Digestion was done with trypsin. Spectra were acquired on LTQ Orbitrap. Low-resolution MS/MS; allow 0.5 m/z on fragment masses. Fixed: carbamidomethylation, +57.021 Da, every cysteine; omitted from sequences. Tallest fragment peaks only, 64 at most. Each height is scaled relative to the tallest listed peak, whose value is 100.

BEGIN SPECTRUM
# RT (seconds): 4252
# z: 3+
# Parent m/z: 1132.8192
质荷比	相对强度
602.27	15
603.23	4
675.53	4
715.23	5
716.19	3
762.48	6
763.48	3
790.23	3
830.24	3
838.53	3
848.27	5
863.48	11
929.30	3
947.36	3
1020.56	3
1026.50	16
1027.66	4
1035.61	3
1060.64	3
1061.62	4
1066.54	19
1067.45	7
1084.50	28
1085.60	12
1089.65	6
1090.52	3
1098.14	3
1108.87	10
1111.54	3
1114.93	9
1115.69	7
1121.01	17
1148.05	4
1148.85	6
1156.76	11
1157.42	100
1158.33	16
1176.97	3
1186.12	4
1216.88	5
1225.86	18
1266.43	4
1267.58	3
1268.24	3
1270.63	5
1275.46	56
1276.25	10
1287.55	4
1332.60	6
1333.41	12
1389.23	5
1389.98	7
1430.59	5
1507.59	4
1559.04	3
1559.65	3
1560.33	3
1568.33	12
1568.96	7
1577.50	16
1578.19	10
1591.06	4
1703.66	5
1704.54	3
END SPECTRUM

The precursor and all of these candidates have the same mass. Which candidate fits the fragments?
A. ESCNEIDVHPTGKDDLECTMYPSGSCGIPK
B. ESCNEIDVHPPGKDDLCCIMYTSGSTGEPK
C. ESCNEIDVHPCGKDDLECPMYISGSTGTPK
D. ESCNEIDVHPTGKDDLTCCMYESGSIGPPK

Which one? B, ESCNEIDVHPPGKDDLCCIMYTSGSTGEPK. Matched b and y ions: 11 for A, 25 for B, 12 for C and 11 for D.

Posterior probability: 0.99
Fragment annotation: 602.27 -> b5-18, 675.53 -> y7, 715.23 -> b6-18, 716.19 -> b6-18 13C, 762.48 -> y8, 763.48 -> y8 13C, 830.24 -> b7-18, 848.27 -> b7, 863.48 -> y9, 947.36 -> b8, 1026.50 -> y10, 1027.66 -> y10 13C, 1066.54 -> b9-18, 1084.50 -> b9, 1085.60 -> b9 13C, 1108.87 -> y20^2, 1156.76 -> y21^2, 1186.12 -> b20^2, 1225.86 -> y22^2, 1270.63 -> y12, 1275.46 -> y23^2, 1332.60 -> y24^2, 1389.23 -> y25^2, 1430.59 -> y13, 1568.33 -> b28-18^2, 1577.50 -> b28^2, 1703.66 -> y15, 1704.54 -> y15 13C